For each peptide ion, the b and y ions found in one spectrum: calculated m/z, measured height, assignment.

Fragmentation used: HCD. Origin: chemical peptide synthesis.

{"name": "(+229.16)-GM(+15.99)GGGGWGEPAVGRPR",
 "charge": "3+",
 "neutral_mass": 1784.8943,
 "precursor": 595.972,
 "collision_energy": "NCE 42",
 "msms": {"175.119": [79, "y1"],"214.640": [2, "y3²⁺"],"243.151": [7, "y4²⁺"],"272.172": [86, "y2"],"287.192": [46, "b1"],"292.685": [11, "y5²⁺"],"328.204": [12, "y6²⁺"],"376.730": [100, "y7²⁺"],"428.273": [25, "y3"],"434.227": [11, "b2"],"469.762": [5, "y9²⁺"],"485.294": [32, "y4"],"491.249": [9, "b3"],"548.270": [11, "b4"],"562.802": [4, "y10²⁺"],"584.363": [27, "y5"],"591.312": [2, "y11²⁺"],"605.291": [18, "b5"],"655.400": [27, "y6"],"662.313": [46, "b6"],"676.845": [9, "y14²⁺"],"752.453": [59, "y7"],"848.392": [4, "b7"],"881.495": [4, "y8"],"905.414": [5, "b8"],"938.517": [14, "y9"]}}

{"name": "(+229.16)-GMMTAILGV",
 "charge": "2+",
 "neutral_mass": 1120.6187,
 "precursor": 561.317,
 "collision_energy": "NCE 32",
 "msms": {"118.086": [4, "y1"],"175.108": [16, "y2"],"288.192": [11, "y3"],"418.232": [3, "b2"],"549.273": [3, "b3"],"650.320": [15, "b4"],"721.357": [100, "b5"],"834.442": [76, "b6"],"835.442": [21, "y8"],"947.526": [7, "b7"],"1004.547": [4, "b8"]}}

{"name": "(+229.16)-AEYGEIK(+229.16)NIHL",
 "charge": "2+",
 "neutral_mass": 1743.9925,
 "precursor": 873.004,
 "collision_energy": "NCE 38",
 "msms": {"269.161": [55, "y2"],"301.207": [34, "b1"],"382.245": [5, "y3"],"430.250": [52, "b2"],"496.288": [6, "y4"],"593.313": [15, "b3"],"625.363": [23, "b7²⁺"],"650.335": [10, "b4"],"682.385": [100, "b8²⁺"],"738.927": [44, "b9²⁺"],"779.377": [41, "b5"],"807.456": [31, "b10²⁺"],"853.546": [13, "y5"],"892.461": [17, "b6"],"966.630": [8, "y6"],"1152.694": [6, "y8"],"1249.719": [4, "b7"],"1315.757": [6, "y9"],"1363.762": [10, "b8"],"1444.800": [4, "y10"],"1476.846": [4, "b9"]}}

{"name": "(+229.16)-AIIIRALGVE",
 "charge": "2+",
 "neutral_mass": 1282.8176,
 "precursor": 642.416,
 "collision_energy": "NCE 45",
 "msms": {"148.060": [24, "y1"],"247.129": [9, "y2"],"301.207": [52, "b1"],"398.784": [22, "b5²⁺"],"414.291": [72, "b2"],"434.303": [2, "b6²⁺"],"490.845": [3, "b7²⁺"],"519.355": [11, "b8²⁺"],"527.375": [100, "b3"],"568.889": [2, "b9²⁺"],"640.460": [28, "b4"],"644.373": [6, "y6"],"757.457": [7, "y7"],"796.561": [3, "b5"],"870.541": [9, "y8"],"983.625": [12, "y9"]}}

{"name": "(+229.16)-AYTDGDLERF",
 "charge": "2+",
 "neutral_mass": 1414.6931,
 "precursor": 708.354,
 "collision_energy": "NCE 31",
 "msms": {"166.086": [9, "y1"],"301.207": [17, "b1"],"322.187": [14, "y2"],"464.271": [13, "b2"],"564.314": [62, "y4"],"565.318": [18, "b3"],"625.814": [28, "b9²⁺"],"679.341": [4, "y5"],"680.345": [58, "b4"],"736.362": [72, "y6"],"737.367": [19, "b5"],"851.389": [9, "y7"],"852.394": [100, "b6"],"952.437": [11, "y8"],"965.478": [18, "b7"],"1094.520": [24, "b8"],"1115.500": [20, "y9"]}}

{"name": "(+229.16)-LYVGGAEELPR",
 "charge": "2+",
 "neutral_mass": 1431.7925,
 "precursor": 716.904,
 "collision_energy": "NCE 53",
 "msms": {"175.119": [70, "y1"],"272.172": [45, "y2"],"343.254": [100, "b1"],"385.256": [16, "y3"],"386.203": [2, "y7²⁺"],"506.318": [53, "b2"],"514.298": [6, "y4"],"605.386": [13, "b3"],"643.341": [1, "y5"],"662.407": [12, "b4"],"719.429": [24, "b5"],"790.466": [8, "b6"],"828.421": [1, "y8"],"919.509": [2, "b7"],"927.489": [1, "y9"]}}

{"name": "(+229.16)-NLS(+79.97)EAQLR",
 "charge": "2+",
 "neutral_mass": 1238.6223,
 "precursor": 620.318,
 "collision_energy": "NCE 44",
 "msms": {"175.119": [100, "y1"],"288.203": [13, "y2"],"344.213": [57, "b1"],"416.262": [7, "y3"],"457.297": [23, "b2"],"487.299": [42, "y4"],"616.341": [9, "y5"]}}

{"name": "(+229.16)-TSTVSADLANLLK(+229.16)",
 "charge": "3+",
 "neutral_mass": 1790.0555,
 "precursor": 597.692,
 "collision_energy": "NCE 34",
 "msms": {"376.276": [73, "y1"],"418.250": [3, "b2"],"489.360": [100, "y2"],"519.298": [11, "b3"],"602.444": [27, "y3"],"618.366": [38, "b4"],"705.398": [11, "b5"],"716.487": [32, "y4"],"776.435": [7, "b6"],"787.524": [10, "y5"],"891.462": [94, "b7"],"1004.546": [9, "b8"],"1075.583": [10, "b9"],"1189.626": [8, "b10"]}}

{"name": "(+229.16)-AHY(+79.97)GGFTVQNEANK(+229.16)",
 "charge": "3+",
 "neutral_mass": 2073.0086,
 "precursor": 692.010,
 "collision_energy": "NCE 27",
 "msms": {"376.276": [2, "y1"],"466.754": [1, "y6²⁺"],"490.319": [3, "y2"],"522.231": [2, "b7²⁺"],"561.356": [4, "y3"],"635.795": [4, "b9²⁺"],"690.398": [2, "y4"],"692.816": [100, "b10²⁺"],"697.367": [1, "y11²⁺"],"757.337": [3, "b11²⁺"],"804.441": [3, "y5"],"932.500": [2, "y6"]}}

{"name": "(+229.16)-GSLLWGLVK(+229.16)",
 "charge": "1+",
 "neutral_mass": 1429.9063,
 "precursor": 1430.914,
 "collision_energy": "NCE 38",
 "msms": {"287.192": [7, "b1"],"374.224": [50, "b2"],"376.276": [59, "y1"],"475.344": [41, "y2"],"487.308": [92, "b3"],"588.428": [16, "y3"],"600.392": [100, "b4"],"645.450": [30, "y4"],"786.471": [34, "b5"],"831.529": [27, "y5"],"843.493": [81, "b6"],"944.613": [12, "y6"],"956.577": [42, "b7"],"1055.645": [13, "b8"]}}

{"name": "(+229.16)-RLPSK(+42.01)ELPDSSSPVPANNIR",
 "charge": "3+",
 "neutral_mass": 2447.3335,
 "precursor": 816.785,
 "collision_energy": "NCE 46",
 "msms": {"175.119": [52, "y1"],"193.639": [5, "b1²⁺"],"288.203": [17, "y2"],"298.708": [2, "b3²⁺"],"342.224": [7, "b4²⁺"],"342.693": [8, "y6²⁺"],"386.271": [49, "b1"],"402.246": [12, "y3"],"427.276": [36, "b5²⁺"],"491.798": [100, "b6²⁺"],"499.355": [11, "b2"],"516.289": [14, "y4"],"548.340": [22, "b7²⁺"],"587.326": [21, "y5"],"596.408": [2, "b3"],"596.866": [3, "b8²⁺"],"654.380": [29, "b9²⁺"],"683.440": [42, "b4"],"684.379": [100, "y6"],"697.896": [6, "b10²⁺"],"783.447": [10, "y7"],"784.928": [2, "b12²⁺"],"853.546": [12, "b5"],"880.500": [46, "y8"],"967.532": [13, "y9"],"982.588": [47, "b6"],"1054.564": [7, "y10"],"1095.672": [6, "b7"],"1141.596": [19, "y11"],"1256.623": [4, "y12"],"1307.752": [8, "b9"],"1353.676": [9, "y13"]}}